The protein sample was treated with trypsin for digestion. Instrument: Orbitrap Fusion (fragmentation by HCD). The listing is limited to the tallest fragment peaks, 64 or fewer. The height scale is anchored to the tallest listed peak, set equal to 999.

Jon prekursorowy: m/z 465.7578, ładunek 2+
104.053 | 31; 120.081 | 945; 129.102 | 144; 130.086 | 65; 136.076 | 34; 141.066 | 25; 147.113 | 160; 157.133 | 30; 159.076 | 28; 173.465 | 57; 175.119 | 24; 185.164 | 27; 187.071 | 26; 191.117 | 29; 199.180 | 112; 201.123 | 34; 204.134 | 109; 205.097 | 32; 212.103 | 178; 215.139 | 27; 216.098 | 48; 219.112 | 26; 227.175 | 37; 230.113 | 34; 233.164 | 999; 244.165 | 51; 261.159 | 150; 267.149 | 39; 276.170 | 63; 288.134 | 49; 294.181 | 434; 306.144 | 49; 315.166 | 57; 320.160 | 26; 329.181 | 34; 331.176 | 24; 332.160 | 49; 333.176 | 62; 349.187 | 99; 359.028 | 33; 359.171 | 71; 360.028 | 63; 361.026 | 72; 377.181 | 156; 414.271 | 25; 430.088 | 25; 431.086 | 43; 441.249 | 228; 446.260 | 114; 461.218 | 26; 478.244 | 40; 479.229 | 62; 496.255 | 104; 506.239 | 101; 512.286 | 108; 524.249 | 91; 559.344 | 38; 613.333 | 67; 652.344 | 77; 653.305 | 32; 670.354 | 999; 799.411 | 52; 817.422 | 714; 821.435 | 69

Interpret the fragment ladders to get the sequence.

Neutral mass 929.501 Da (precursor m/z 465.7578, 2+).

y series, read from the C-terminus, starting from water plus a proton (19.018):
y1 147.113: +128.095 = K
y2 294.181: +147.068 = F
y3 441.249: +147.068 = F
y4 512.286: +71.037 = A
y5 613.333: +101.047 = T
y6 670.354: +57.021 = G
y7 817.422: +147.068 = F
MH+ exceeds the last y ion by 113.09, corresponding to L/I

Result: IFGTAFFK, 929.501 Da (calculated). Caveat: nothing in these steps tells L from I.

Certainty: 99%
Assignments:
  120.081 immonium F
  129.102 y1-H2O
  130.086 y1-NH3
  141.066 internal GT-H2O
  147.113 y1
  159.076 internal GT
  191.117 internal AF-CO
  205.097 internal FG
  212.103 internal GTA-H2O
  219.112 internal AF
  230.113 internal GTA
  233.164 a2
  261.159 b2
  276.170 y2-H2O
  288.134 internal FGT-H2O
  294.181 y2
  306.144 internal FGT
  320.160 internal TAF
  377.181 internal FGTA
  441.249 y3
  512.286 y4
  613.333 y5
  652.344 y6-H2O
  670.354 y6
  799.411 y7-H2O
  817.422 y7